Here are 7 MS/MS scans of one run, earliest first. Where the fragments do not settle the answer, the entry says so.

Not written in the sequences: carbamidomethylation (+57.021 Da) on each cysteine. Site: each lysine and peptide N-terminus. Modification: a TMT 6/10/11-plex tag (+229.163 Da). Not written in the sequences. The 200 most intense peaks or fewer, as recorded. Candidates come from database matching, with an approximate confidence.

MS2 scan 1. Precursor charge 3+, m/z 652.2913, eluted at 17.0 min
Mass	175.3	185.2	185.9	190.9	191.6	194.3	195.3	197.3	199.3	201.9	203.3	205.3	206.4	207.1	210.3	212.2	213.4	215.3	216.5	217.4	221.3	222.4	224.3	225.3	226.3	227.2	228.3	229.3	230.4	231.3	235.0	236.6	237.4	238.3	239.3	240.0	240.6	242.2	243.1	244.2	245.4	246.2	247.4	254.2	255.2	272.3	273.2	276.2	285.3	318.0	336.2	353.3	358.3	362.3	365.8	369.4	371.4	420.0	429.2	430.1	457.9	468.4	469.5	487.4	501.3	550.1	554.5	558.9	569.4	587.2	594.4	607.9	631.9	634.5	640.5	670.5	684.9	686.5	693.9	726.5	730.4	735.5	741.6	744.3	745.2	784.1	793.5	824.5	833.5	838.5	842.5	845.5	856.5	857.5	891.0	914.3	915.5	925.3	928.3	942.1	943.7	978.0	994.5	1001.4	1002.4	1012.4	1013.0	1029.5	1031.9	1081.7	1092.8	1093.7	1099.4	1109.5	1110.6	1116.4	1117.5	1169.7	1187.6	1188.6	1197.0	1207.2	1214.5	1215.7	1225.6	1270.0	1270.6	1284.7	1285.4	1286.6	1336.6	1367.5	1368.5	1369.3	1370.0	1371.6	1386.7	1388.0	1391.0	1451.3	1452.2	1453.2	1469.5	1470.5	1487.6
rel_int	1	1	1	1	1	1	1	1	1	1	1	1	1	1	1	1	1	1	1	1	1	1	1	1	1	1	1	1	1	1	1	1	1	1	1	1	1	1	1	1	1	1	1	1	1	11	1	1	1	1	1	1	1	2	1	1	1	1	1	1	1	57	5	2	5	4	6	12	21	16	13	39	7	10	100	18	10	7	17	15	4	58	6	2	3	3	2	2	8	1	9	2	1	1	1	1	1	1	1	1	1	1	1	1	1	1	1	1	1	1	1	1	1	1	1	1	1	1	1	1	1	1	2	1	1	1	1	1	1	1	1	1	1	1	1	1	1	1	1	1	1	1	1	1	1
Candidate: QENEDS(+79.97)SDATTPVPR, likely; alternatively QENEDSS(+79.97)DATTPVPR, long shot
Marked peaks, taking the likeliest candidate: 272.3 is y2 +PR; 468.4 is y4 +PV; 569.4 is y5 +T; 670.5 is y6 +T; 741.6 is y7 +A; 487.4 is b2 +QE; 730.4 is b4 +NE; 845.5 is b5 +D; 607.9 is b8++ +S(+79.97)SD; 693.9 is b10++ +AT; 501.3 is b7-H3PO4++; 558.9 is b8-H3PO4++; 594.4 is b9-H3PO4++; 634.5 is b9-H2O++; 684.9 is b10-H2O++; 784.1 is b12-H2O++; 833.5 is b13-H2O++; 469.5 is y4 13C

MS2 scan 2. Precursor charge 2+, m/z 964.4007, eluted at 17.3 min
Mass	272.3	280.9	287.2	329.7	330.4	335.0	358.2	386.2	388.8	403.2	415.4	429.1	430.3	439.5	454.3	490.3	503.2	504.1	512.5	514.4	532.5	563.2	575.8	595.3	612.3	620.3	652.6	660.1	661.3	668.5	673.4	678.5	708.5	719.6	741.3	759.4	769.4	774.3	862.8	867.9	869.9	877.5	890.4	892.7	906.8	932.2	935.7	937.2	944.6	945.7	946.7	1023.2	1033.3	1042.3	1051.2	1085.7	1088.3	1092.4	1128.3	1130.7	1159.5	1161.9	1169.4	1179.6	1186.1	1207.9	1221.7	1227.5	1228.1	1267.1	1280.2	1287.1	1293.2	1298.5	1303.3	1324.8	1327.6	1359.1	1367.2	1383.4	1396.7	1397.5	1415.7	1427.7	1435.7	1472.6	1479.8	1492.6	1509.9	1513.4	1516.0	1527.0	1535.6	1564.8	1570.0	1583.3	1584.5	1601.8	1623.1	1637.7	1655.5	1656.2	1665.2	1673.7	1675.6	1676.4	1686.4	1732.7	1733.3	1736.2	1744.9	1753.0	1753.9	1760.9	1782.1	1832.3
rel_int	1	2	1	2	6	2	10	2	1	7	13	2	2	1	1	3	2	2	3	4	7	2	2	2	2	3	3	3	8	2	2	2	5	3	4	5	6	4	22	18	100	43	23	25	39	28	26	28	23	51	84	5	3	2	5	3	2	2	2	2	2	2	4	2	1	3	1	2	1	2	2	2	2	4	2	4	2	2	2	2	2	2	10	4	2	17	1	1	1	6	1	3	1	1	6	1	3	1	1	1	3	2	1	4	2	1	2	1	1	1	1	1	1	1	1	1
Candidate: QGPPCS(+79.97)DSEEEVER, near certain
Marked peaks: 403.2 is y3 +VER; 532.5 is y4 +E; 661.3 is y5 +E; 877.5 is y7 +SE; 1513.4 is y12; 358.2 is b1 +Q; 415.4 is b2 +G; 512.5 is b3 +P; 769.4 is b5 +PC; 514.4 is y4-H2O; 1415.7 is y12-H3PO4; 708.5 is y12-H3PO4++; 1472.6 is y13-H3PO4; 1033.3 is b7-H2O; 1169.4 is b9-H3PO4; 1298.5 is b10-H3PO4; 1427.7 is b11-H3PO4; 1655.5 is b13-H3PO4; 330.4 is a1; 741.3 is a5

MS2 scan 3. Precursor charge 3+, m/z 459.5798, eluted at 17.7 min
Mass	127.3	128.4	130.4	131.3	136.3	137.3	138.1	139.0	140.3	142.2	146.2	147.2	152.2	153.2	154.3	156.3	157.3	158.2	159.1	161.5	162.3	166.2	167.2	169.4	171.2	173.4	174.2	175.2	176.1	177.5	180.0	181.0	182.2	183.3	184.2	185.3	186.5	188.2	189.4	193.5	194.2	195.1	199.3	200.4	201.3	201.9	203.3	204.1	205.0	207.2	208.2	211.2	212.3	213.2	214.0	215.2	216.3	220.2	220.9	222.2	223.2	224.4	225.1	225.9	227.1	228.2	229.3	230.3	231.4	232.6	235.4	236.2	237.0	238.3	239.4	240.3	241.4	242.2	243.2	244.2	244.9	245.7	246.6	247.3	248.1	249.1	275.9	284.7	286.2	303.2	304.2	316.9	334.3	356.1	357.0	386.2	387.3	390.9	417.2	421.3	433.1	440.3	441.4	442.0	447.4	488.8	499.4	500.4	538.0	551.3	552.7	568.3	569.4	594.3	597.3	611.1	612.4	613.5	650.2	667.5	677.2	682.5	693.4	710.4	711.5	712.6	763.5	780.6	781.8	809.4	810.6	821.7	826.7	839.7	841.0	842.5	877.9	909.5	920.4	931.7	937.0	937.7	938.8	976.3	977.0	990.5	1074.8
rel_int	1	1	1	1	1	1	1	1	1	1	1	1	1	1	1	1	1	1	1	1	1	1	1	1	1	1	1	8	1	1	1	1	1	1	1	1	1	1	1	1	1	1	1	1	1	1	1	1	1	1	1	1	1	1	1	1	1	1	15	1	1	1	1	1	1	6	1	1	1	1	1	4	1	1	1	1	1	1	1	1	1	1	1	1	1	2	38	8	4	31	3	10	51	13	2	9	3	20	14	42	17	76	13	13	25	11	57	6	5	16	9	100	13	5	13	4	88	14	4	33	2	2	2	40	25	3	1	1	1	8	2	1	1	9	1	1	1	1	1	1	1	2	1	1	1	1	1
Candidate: SS(+79.97)ILVQHQR, likely; alternatively S(+79.97)SILVQHQR, long shot
Marked peaks, taking the likeliest candidate: 175.2 is y1 +R; 303.2 is y2 +Q; 440.3 is y3 +H; 220.9 is y3++; 568.3 is y4 +Q; 284.7 is y4++; 667.5 is y5 +V; 334.3 is y5++; 390.9 is y6++ +L; 447.4 is y7++ +I; 597.3 is b3 +SS(+79.97)I; 710.4 is b4 +L; 809.4 is b5 +V; 937.7 is b6 +Q; 538.0 is b7++ +H; 286.2 is y2-NH3; 551.3 is y4-NH3; 386.2 is b2-H3PO4; 499.4 is b3-H3PO4; 612.4 is b4-H3PO4; 839.7 is b6-H3PO4; 488.8 is b7-H3PO4++; 552.7 is b8-H3PO4++; 356.1 is b4++ or b5-H3PO4++; 387.3 is b2-H3PO4 13C; 441.4 is y3 13C; 500.4 is b3-H3PO4 13C; 569.4 is y4 13C; 613.5 is b4-H3PO4 13C; 938.8 is b6 13C

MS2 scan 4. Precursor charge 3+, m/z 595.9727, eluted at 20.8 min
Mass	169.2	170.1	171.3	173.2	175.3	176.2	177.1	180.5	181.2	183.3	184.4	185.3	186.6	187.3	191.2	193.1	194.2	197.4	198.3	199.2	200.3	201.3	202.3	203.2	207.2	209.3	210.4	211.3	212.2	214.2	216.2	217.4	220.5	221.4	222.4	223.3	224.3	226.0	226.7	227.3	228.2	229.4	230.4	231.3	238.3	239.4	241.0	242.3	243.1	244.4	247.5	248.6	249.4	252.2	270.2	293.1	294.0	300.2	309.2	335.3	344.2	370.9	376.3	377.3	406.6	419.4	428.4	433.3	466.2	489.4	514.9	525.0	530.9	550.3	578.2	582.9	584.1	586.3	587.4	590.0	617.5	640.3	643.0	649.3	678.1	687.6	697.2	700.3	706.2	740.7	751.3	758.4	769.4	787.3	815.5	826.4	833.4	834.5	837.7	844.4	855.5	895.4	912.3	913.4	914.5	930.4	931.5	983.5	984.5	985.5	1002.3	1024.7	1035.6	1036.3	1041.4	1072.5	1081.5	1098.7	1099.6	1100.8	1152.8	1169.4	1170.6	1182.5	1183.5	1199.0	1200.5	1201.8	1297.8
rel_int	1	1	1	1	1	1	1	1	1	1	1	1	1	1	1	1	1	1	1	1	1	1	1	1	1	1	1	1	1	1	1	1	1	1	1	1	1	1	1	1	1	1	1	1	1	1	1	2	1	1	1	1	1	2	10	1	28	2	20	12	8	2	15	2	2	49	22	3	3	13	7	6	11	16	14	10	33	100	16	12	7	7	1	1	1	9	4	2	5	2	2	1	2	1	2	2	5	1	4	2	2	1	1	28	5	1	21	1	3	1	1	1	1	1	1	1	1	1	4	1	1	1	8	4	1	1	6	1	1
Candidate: SS(+79.97)DTSGSPATPLK, toss-up; alternatively S(+79.97)SDTSGSPATPLK, long shot; alternatively SSDT(+79.97)SGSPATPLK, long shot; alternatively SSDTS(+79.97)GSPATPLK, long shot
Marked peaks, taking the likeliest candidate: 376.3 is y1 +K; 489.4 is y2 +L; 586.3 is y3 +P; 294.0 is y3++; 687.6 is y4 +T; 344.2 is y4++; 855.5 is y6 +PA; 428.4 is y6++; 700.3 is b4; 844.4 is b6 +SG; 931.5 is b7 +S; 514.9 is b8++ +P; 1099.6 is b9 +A; 550.3 is b9++; 1200.5 is b10 +T; 740.7 is y5-H2O; 419.4 is y6-H2O++; 769.4 is b5-H2O; 826.4 is b6-H2O; 833.4 is b7-H3PO4; 913.4 is b7-H2O; 1182.5 is b10-H2O; 640.3 is b11-H2O++; 590.0 is precursor-H2O+++; 377.3 is y1 13C; 587.4 is y3 13C; 834.5 is b7-H3PO4 13C; 914.5 is b7-H2O 13C; 1100.8 is b9 13C; 1183.5 is b10-H2O 13C

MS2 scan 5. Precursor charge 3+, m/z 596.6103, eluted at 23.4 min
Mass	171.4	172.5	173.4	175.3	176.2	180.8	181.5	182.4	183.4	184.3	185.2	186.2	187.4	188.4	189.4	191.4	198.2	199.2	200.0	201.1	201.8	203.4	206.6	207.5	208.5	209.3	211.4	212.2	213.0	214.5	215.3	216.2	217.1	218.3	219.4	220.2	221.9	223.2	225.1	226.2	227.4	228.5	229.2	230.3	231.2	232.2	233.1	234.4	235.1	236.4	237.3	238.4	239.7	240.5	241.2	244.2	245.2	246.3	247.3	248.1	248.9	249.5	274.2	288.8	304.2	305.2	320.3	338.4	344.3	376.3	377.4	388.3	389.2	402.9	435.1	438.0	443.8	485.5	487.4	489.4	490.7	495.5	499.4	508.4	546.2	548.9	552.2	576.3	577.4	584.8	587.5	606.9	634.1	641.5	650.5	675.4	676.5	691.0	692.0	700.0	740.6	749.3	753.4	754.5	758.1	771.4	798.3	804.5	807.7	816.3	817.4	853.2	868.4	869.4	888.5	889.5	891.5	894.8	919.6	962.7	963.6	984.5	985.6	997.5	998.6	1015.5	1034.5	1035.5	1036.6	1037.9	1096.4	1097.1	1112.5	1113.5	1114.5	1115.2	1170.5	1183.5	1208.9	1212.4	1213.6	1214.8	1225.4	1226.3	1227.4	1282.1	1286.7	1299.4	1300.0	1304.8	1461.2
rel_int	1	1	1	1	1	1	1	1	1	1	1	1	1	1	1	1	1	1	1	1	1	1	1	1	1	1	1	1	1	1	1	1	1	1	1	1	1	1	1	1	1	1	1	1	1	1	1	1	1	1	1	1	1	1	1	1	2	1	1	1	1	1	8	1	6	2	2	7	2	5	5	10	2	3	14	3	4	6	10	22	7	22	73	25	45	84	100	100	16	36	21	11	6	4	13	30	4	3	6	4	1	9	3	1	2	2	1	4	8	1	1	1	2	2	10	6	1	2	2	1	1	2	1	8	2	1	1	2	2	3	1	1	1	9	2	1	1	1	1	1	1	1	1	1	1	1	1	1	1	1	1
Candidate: AWS(+79.97)SQDEVSTNVR, likely; alternatively AWSS(+79.97)QDEVSTNVR, long shot
Marked peaks, taking the likeliest candidate: 274.2 is y2 +VR; 388.3 is y3 +N; 489.4 is y4 +T; 245.2 is y4++; 576.3 is y5 +S; 675.4 is y6 +V; 338.4 is y6++; 804.5 is y7 +E; 402.9 is y7++; 919.6 is y8 +D; 487.4 is b2 +AW; 869.4 is b5 +S(+79.97)SQ; 984.5 is b6 +D; 1113.5 is b7 +E; 606.9 is b8++ +V; 650.5 is b9++ +S; 758.1 is b11++ +TN; 771.4 is b5-H3PO4; 443.8 is b6-H3PO4++; 508.4 is b7-H3PO4++; 641.5 is b9-H2O++; 692.0 is b10-H2O++; 389.2 is y3 13C; 577.4 is y5 13C; 676.5 is y6 13C; 985.6 is b6 13C; 1114.5 is b7 13C

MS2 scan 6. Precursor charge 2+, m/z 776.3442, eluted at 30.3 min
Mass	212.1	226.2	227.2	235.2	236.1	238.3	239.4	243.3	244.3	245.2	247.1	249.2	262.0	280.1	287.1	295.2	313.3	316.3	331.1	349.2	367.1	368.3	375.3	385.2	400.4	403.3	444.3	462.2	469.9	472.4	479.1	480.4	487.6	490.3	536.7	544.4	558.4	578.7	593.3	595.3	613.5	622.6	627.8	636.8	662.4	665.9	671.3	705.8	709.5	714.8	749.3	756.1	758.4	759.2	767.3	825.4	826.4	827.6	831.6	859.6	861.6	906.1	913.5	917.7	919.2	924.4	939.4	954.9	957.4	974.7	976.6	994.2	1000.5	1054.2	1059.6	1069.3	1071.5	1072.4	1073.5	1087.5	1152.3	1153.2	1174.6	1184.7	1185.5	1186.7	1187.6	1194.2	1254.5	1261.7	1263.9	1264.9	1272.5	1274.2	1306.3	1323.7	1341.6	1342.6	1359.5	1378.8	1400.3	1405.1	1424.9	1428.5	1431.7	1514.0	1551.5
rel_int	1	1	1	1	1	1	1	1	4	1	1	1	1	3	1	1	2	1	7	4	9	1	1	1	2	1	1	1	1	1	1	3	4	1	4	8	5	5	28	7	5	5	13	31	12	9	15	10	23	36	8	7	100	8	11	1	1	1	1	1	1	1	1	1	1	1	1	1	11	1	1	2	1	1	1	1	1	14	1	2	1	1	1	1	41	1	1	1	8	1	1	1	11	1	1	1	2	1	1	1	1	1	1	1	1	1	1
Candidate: GLSAS(+79.97)TMDLSSSS, very likely; alternatively GLSAST(+79.97)MDLSSSS, long shot
Marked peaks, taking the likeliest candidate: 280.1 is y3 +SSS; 367.1 is y4 +S; 480.4 is y5 +L; 595.3 is y6 +D; 994.2 is y9 +S(+79.97)TM; 558.4 is b4; 957.4 is b7 +S(+79.97)TM; 1072.4 is b8 +D; 1185.5 is b9 +L; 1272.5 is b10 +S; 349.2 is y4-H2O; 1087.5 is b9-H3PO4; 1174.6 is b10-H3PO4; 1254.5 is b10-H2O; 1341.6 is b11-H2O; 767.3 is precursor-H2O++; 368.3 is y4 13C; 1073.5 is b8 13C; 1342.6 is b11-H2O 13C

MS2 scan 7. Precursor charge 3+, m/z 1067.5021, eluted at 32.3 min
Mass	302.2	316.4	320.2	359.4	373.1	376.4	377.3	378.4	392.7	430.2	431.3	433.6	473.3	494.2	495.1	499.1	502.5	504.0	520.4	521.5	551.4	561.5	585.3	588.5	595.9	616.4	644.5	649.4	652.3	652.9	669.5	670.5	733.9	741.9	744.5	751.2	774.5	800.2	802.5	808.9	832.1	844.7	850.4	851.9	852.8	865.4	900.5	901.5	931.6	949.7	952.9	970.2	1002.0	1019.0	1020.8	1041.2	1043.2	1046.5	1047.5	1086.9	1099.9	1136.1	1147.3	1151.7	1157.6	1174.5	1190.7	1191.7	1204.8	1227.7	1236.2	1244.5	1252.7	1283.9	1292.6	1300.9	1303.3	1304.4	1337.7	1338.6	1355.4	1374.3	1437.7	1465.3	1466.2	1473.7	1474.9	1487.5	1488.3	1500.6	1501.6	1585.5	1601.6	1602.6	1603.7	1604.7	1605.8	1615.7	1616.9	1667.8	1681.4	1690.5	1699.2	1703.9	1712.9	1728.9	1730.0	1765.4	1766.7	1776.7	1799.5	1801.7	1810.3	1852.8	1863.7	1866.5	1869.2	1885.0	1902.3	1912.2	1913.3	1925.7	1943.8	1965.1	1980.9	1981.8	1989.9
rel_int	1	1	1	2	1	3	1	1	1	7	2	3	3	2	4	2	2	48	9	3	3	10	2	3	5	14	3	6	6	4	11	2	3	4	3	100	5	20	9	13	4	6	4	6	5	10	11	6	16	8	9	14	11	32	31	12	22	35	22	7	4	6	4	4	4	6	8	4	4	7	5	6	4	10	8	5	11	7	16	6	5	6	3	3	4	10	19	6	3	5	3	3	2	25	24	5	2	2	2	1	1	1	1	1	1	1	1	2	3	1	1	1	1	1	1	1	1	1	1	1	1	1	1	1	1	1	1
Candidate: AEGEWEDQEALDYFS(+79.97)DKESGK, near certain
Marked peaks: 376.4 is y1 +K; 520.4 is y3 +SG; 649.4 is y4 +E; 504.0 is y5++ +K; 561.5 is y6++ +D; 800.2 is y9++ +YFS(+79.97); 949.7 is y12++ +ALD; 430.2 is b2 +AE; 616.4 is b4 +GE; 802.5 is b5 +W; 931.6 is b6 +E; 1046.5 is b7 +D; 1174.5 is b8 +Q; 1303.3 is b9 +E; 744.5 is b11++ +AL; 1602.6 is b12 +D; 1190.7 is y7-H3PO4; 595.9 is y7-H3PO4++; 1337.7 is y8-H3PO4; 669.5 is y8-H3PO4++; 751.2 is y9-H3PO4++; 1728.9 is y11-H3PO4; 865.4 is y11-H3PO4++; 900.5 is y12-H3PO4++; 1157.6 is b8-NH3; 1227.7 is b17-H3PO4++; 377.3 is y1 13C; 431.3 is b2 13C; 521.5 is y3 13C; 1047.5 is b7 13C; 1191.7 is y7-H3PO4 13C; 1304.4 is b9 13C; 1338.6 is y8-H3PO4 13C; 1603.7 is b12 13C; 1730.0 is y11-H3PO4 13C

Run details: Sample species: Homo sapiens. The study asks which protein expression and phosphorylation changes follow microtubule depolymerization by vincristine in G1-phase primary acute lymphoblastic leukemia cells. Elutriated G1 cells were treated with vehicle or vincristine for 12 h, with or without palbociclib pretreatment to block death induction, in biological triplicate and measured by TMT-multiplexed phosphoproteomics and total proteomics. Sample conditions: strain: ALL-5 primary acute lymphoblastic leukemia cells; material: cells (G1 phase, elutriated); health: acute lymphoblastic leukemia; medium: Iscove's Modified Dulbecco's Medium with supplements; extract: phosphopeptide enriched (TiO2 and Fe-NTA). Proteolysis was carried out with trypsin. Spectra were acquired on Orbitrap Fusion Lumos. MS2 resolution: low (0.5 m/z tolerance).